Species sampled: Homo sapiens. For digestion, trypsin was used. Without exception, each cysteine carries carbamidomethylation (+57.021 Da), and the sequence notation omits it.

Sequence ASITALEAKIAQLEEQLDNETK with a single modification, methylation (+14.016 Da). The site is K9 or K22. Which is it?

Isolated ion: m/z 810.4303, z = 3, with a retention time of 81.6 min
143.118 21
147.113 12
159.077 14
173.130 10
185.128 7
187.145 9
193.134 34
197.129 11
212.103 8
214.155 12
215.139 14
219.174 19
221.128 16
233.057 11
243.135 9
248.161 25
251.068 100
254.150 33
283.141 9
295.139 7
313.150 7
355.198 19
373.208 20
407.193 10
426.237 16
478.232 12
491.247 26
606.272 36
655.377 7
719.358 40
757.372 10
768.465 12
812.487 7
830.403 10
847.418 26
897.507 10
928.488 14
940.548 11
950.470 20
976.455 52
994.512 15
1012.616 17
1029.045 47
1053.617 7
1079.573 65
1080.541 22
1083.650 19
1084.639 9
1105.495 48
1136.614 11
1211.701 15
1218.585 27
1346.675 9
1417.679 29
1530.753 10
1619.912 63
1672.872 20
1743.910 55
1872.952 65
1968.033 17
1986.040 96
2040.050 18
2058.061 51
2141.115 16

Modification at K9 explains y6 at 719.358, y8 at 976.455 and y9 at 1105.495; modification at K22 does not. The peptide is ASITALEAK(me)IAQLEEQLDNETK, with the modification on K9.

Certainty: 85%
Peak assignments: 147.11 y1, 159.08 b2, 185.13 internal-AL, 187.15 internal-IT-CO, 197.13 internal-IT-H2O, 214.16 internal-AK(me), 215.14 internal-IT, 243.14 internal-LE, 248.16 y2, 254.15 b3-H2O, 355.20 b4-H2O, 373.21 b4, 426.24 b5-H2O, 491.25 y4, 606.27 y5, 719.36 y6, 757.37 y13-NH3++, 847.42 y7, 976.46 y8, 1012.62 b10, 1029.05 y18++, 1079.57 y19++, 1083.65 b11, 1105.50 y9, 1211.70 b12, 1218.59 y10, 1417.68 y12, 1530.75 y13, 1672.87 y14, 1743.91 y15, 1872.95 y16, 1968.03 y17-H2O, 1986.04 y17, 2040.05 y18-NH3, 2141.12 y19-NH3